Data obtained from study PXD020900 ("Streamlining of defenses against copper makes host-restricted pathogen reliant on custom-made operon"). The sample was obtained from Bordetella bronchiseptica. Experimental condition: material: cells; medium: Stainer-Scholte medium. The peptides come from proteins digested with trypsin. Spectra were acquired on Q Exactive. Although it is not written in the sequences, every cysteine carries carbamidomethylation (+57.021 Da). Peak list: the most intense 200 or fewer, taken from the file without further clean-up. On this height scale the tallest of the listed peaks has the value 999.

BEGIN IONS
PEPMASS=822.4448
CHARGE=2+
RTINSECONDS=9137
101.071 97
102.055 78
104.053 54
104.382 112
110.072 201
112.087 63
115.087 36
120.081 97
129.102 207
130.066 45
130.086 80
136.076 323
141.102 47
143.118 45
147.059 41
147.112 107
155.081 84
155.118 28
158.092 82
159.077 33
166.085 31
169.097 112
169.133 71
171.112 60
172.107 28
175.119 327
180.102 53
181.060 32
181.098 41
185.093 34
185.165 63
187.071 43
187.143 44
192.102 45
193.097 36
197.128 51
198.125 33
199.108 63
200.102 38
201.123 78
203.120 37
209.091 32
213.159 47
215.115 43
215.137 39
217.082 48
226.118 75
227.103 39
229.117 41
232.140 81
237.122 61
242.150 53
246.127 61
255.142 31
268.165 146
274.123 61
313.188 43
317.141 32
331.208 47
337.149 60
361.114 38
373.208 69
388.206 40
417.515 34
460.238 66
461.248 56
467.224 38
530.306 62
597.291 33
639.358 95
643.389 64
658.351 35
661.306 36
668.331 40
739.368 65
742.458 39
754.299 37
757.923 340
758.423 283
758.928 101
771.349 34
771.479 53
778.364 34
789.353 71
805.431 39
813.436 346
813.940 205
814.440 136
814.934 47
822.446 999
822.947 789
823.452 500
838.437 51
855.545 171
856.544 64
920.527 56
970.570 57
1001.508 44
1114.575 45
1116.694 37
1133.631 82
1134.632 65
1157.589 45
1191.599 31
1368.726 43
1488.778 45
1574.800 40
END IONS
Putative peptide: EPQRYDLVLQAVGR [99%]
Molecular formula: C72H118N22O22
Mass error: -2.5 ppm
Matched intensity: 60%
Source protein: Dihydrolipoyl dehydrogenase (lpdA_1, A0ABR4REC4)
Residues: 374-387
Protein's organism: Bordetella bronchiseptica
Measured neutral mass: 1642.875 Da
Fragment assignments: immonium Q = 101.071 | a1 = 102.055 | immonium R-NH3 = 112.087 | immonium Y = 136.076 | y1-NH3 = 158.092 | y1 = 175.119 | a2 = 199.108 | b2-H2O = 209.091 | y2-NH3 = 215.115 | b2 = 227.103 | y2 = 232.140 | LQA internal = 313.188 | y3 = 331.208 | b3-H2O = 337.149 | y5 = 530.306 | y6 = 643.389 | y7 = 742.458 | y13^2 = 757.923 | y13^2 iso1 = 758.423 | y13^2 iso2 = 758.928 | b6-H2O = 771.349 | b6 = 789.353 | prec-H2O^2 = 813.436 | prec-H2O^2 iso1 = 813.940 | prec-H2O^2 iso2 = 814.440 | prec-H2O^2 iso3 = 814.934 | prec^2 = 822.446 | prec^2 iso1 = 822.947 | prec^2 iso2 = 823.452 | y8 = 855.545 | y8 iso1 = 856.544 | y9 = 970.570 | b8 = 1001.508 | b9 = 1114.575 | y10 = 1133.631 | y10 iso1 = 1134.632